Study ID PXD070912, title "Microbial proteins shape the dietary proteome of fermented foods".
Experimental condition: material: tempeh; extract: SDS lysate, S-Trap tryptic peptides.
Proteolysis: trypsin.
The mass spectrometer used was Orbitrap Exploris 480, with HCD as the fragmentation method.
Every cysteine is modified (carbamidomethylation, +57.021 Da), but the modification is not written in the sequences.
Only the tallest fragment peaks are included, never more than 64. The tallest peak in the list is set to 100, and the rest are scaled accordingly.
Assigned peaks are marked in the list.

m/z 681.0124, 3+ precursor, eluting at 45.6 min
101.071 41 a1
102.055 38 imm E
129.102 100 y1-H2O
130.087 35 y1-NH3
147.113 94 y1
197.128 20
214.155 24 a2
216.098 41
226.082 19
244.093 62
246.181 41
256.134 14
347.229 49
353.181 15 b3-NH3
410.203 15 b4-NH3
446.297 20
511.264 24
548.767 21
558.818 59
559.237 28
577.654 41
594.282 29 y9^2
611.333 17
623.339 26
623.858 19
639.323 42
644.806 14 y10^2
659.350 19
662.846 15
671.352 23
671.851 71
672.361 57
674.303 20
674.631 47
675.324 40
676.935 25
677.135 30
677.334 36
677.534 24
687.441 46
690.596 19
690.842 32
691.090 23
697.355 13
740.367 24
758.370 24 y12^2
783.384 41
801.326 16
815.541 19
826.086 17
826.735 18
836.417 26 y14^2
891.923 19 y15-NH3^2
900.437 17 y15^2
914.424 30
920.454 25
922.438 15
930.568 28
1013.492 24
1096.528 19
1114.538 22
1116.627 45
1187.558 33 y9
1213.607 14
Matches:
1. QLQGVNLTPCEKHIM[Oxidation]EK (probable)
PTMs: oxidation on M15
Theoretical neutral mass: 2040.0132 Da
Precursor mass error: +1.0 ppm
Bond coverage: 6 of 16
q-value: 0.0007
Measured neutral mass: 2040.015 Da
Order not fixed by the main ion series: Q1-L2, G4-V5, N6-L7, P9-E16